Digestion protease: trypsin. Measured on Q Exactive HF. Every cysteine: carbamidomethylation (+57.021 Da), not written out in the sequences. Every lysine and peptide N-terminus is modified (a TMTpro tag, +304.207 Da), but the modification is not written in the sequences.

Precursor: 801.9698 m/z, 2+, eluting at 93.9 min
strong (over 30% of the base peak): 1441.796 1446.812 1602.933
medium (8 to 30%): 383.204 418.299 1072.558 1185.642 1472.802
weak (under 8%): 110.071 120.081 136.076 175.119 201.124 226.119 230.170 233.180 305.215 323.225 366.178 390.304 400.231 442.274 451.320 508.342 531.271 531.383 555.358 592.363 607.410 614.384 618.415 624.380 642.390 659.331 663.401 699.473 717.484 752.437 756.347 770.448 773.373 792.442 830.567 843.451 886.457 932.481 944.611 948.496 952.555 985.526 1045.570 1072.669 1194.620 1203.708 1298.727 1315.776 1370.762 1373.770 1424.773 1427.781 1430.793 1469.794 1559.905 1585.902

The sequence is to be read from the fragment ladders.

Taking the precursor at m/z 801.9698 with its charge of 2+, we get a neutral mass of 1601.925 Da.

We read the y series from the C-terminus, starting from water plus a proton (19.018):
y1 175.119: +156.101 = R
y3 400.231: +225.112 = a gap that may be P + Q (this step gives no order)
y4 531.271: +131.040 = M
y5 659.331: +128.060 = Q
y6 773.373: +114.042 = N
y7 886.457: +113.084 = L/I
y8 985.526: +99.069 = V
y9 1072.558: +87.032 = S
y10 1185.642: +113.084 = L/I
From the final y ion to the whole peptide (MH+): 417.29 = L/I with the terminal +304.21

b series | from N-terminus | start H+ (1.007):
b1 418.299: +417.292 = L/I with the terminal +304.21
b2 531.383: +113.084 = L/I
b3 618.415: +87.032 = S
b4 717.484: +99.069 = V
b5 830.567: +113.083 = L/I
b6 944.611: +114.044 = N
b7 1072.669: +128.058 = Q
b8 1203.708: +131.039 = M
(MH+ - H2O) less the final b ion: 381.21 = a gap, left open

What the steps support is LLSVLNQM{225.112}R; they leave the rest open. I and L are not distinguished.

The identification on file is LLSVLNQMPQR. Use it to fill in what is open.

PQ accounts for the 225.112 gap (calc. 225.111).
Total: 1601.925 Da calculated, 1601.925 Da from the precursor.

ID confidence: 99%
Peak annotations: y1 175.119, cleaved tag 305.215, y3-NH3 383.204, a1 390.304, y3 400.231, b1 418.299, y4 531.271, b2 531.383, b3 618.415, y5 659.331, b4-H2O 699.473, b4 717.484, y6-NH3 756.347, y6 773.373, b5 830.567, y7 886.457, b6 944.611, y8 985.526, y9 1072.558, b7 1072.669, y10 1185.642, b8 1203.708, precursor 1602.933